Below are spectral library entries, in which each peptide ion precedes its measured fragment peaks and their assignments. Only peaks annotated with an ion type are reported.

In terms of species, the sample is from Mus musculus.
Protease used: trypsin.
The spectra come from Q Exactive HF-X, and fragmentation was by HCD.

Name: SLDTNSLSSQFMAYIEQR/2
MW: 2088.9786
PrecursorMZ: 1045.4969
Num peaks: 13
173.129 408 a2
175.119 492 y1
201.124 481 b2
303.178 340 y2
432.221 434 y3
545.305 326 y4
708.368 464 y5
779.404 493 y6
910.449 353 y7
1057.517 429 y8
1272.603 416 y10
1359.640 999 y11
1472.723 327 y12
Chance of being right: 99%

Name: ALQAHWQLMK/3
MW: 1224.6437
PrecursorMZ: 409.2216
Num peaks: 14
86.097 999 immonium L/I
129.102 151 y1-H2O
147.113 168 y1
157.133 349 a2
278.153 61 y2
391.235 25 y3
421.719 40 y6++
457.238 25 y7++
512.760 93 y8-NH3++
519.296 17 y4
523.241 17 QAHW internal
705.368 53 y5
842.439 30 y6
913.460 15 y7
Chance of being right: 99%